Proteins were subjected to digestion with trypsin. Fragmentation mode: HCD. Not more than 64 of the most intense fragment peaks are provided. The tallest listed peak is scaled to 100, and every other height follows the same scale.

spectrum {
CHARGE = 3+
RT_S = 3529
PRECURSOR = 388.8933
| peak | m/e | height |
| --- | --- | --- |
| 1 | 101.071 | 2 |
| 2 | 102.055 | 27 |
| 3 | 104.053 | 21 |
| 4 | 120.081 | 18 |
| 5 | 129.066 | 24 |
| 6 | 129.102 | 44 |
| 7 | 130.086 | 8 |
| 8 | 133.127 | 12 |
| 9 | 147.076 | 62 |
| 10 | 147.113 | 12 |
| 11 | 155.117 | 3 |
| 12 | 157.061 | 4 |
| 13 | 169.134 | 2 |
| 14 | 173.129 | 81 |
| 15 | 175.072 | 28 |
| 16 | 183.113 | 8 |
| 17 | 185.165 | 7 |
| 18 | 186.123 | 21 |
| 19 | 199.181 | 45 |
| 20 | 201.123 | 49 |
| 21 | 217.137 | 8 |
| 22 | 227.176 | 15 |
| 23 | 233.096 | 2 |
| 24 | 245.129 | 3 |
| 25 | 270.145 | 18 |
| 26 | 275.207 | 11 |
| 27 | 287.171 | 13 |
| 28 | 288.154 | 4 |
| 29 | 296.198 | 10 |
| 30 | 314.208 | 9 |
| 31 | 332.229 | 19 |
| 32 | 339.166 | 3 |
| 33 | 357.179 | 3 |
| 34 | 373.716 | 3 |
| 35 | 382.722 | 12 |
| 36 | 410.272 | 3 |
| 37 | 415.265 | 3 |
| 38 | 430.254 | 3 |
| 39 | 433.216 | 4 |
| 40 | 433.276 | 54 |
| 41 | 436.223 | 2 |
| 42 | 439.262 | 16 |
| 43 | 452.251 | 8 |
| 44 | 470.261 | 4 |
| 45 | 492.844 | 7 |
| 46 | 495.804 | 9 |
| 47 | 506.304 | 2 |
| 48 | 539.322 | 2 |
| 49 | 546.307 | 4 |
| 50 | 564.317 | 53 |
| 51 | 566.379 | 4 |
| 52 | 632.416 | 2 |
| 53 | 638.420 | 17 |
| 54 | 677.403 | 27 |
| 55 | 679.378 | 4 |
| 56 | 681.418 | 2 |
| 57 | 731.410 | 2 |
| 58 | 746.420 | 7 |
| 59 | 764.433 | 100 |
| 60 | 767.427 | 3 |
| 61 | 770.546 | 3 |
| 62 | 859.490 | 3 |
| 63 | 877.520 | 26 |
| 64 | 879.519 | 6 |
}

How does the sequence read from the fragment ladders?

The precursor appears at m/z 388.8933 with charge 3+; its neutral mass is 1163.658 Da.

y ladder from the C-terminus, baseline water + proton = 19.018:
y1 147.113: +128.095 = K
y2 275.207: +128.094 = K
y3 332.229: +57.022 = G
y4 433.276: +101.047 = T
y5 564.317: +131.041 = M
y6 677.403: +113.086 = L/I
y7 764.433: +87.030 = S
y8 877.520: +113.087 = L/I
What is left from the last y ion to MH+: 287.15 = possibly M + R, or T + W (order not shown)

b-ion series, N-terminus onward, starting at 1.007 (a proton):
b2 175.072: +174.065 = a gap consistent with S + S
b3 288.154: +113.082 = L/I

Together the steps give {174.065}LLSLMTGKK, with each open stretch written as its mass. Mass does not tell L from I, so L stands for either.

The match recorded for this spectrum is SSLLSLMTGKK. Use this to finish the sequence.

SS accounts for the 174.065 gap (calc. 174.064).
Calculated mass 1163.658 Da; observed 1163.658 Da.

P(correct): 0.99
Annotated peaks:
y1	147.113
y2	275.207
y3	332.229
y4	433.276
y5	564.317
y6	677.403
y7	764.433
y7^2	382.722
y8	877.520
y8^2	439.262
y9^2	495.804
y10^2	539.322
b2	175.072
b3	288.154
y1-H2O	129.102
y1-NH3	130.086
y4-H2O	415.265
y5-H2O	546.307
y7-H2O	746.420
y7-H2O^2	373.716
y8-H2O^2	430.254
b2-H2O	157.061
b3-H2O	270.145
b5-H2O	470.261
a2	147.076
internal SL-CO	173.129
internal SL-H2O	183.113
internal GK	186.123
internal LL-CO	199.181
internal SL	201.123
internal LL	227.176
internal MT	233.096
internal TGK	287.171
internal SLL-H2O	296.198
internal SLL	314.208
imm M	104.053